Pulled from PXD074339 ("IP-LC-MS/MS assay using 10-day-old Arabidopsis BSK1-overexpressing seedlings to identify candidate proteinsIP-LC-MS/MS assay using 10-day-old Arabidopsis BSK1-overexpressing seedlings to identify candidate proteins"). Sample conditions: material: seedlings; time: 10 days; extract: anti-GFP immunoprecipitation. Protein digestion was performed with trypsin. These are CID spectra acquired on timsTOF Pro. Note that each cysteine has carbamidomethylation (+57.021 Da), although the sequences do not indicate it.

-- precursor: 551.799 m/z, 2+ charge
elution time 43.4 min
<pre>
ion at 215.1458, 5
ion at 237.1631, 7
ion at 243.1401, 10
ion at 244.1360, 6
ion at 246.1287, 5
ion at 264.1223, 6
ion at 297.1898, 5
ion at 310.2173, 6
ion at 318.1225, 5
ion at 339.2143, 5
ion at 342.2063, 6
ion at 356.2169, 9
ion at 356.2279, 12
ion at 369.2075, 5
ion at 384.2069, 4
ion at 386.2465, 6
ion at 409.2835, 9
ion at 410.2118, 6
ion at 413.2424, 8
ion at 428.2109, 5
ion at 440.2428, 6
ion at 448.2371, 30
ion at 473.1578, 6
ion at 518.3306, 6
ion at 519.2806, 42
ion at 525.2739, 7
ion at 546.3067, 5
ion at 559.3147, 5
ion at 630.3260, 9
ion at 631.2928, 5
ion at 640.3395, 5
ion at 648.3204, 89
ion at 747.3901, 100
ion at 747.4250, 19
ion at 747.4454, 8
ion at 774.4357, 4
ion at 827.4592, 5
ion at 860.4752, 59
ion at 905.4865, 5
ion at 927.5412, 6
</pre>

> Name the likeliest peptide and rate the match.
ELLVEALCR
Estimated confidence: almost certain

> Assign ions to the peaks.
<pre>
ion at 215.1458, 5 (unassigned)
ion at 237.1631, 7 (unassigned)
ion at 243.1401, 10 (b2)
ion at 244.1360, 6 (unassigned)
ion at 246.1287, 5 (unassigned)
ion at 264.1223, 6 (unassigned)
ion at 297.1898, 5 (unassigned)
ion at 310.2173, 6 (unassigned)
ion at 318.1225, 5 (y2-NH3)
ion at 339.2143, 5 (unassigned)
ion at 342.2063, 6 (LVE internal)
ion at 356.2169, 9 (b3)
ion at 356.2279, 12 (unassigned)
ion at 369.2075, 5 (unassigned)
ion at 384.2069, 4 (unassigned)
ion at 386.2465, 6 (unassigned)
ion at 409.2835, 9 (unassigned)
ion at 410.2118, 6 (unassigned)
ion at 413.2424, 8 (LVEA internal)
ion at 428.2109, 5 (unassigned)
ion at 440.2428, 6 (unassigned)
ion at 448.2371, 30 (y3)
ion at 473.1578, 6 (unassigned)
ion at 518.3306, 6 (unassigned)
ion at 519.2806, 42 (y4)
ion at 525.2739, 7 (unassigned)
ion at 546.3067, 5 (unassigned)
ion at 559.3147, 5 (unassigned)
ion at 630.3260, 9 (unassigned)
ion at 631.2928, 5 (y5-NH3)
ion at 640.3395, 5 (unassigned)
ion at 648.3204, 89 (y5)
ion at 747.3901, 100 (y6)
ion at 747.4250, 19 (unassigned)
ion at 747.4454, 8 (unassigned)
ion at 774.4357, 4 (unassigned)
ion at 827.4592, 5 (unassigned)
ion at 860.4752, 59 (y7)
ion at 905.4865, 5 (unassigned)
ion at 927.5412, 6 (unassigned)
</pre>